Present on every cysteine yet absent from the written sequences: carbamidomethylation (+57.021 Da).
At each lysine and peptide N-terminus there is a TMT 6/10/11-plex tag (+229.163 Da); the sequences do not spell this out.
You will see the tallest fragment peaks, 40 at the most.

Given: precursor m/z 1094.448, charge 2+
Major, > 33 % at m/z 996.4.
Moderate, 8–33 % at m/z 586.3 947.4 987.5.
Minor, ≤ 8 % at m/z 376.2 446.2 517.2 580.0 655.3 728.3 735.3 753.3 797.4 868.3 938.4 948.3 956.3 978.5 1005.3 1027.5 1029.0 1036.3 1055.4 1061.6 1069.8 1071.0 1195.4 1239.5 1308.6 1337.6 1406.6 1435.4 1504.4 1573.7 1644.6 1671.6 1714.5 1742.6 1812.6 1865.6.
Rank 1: SEAPNS[Phospho]S[Phospho]EEDS[Phospho]PIK (98%)
Mods: phosphorylation on S6, phosphorylation on S7 and phosphorylation on S11 | Calculated mass: 2186.8829 Da | Protein: ZZ-type zinc finger-containing protein 3 (ZZZ3, Q8IYH5) | Protein positions: 125-138 | Organism: Homo sapiens | Order not shown by the fragments: S1-E2, P4-N5, S6-E9, P12-I13
Annotation: 376.2 is y1 | 586.3 is y3 | 753.3 is y4 | 868.3 is y5 | 1671.6 is y11 | 1742.6 is y12 | 446.2 is b2 | 517.2 is b3 | 728.3 is b5 | 1435.4 is b10 | 1812.6 is b13 | 655.3 is y4-H3PO4 | 735.3 is y4-H2O | 1195.4 is y8-H3PO4 | 1573.7 is y11-H3PO4 | 1644.6 is y12-H3PO4 | 797.4 is b6-H3PO4 | 1504.4 is b11-H3PO4 | 1714.5 is b13-H3PO4

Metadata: Taxonomy: Homo sapiens. Sample details: strain: HEK293T; material: cells; extract: phosphopeptide enrichment (Fe-NTA); fraction: 1. Proteins were cut into peptides with trypsin. The spectra come from Orbitrap Fusion Lumos, and fragmentation was by CID. Fragment tolerance: 0.5 m/z.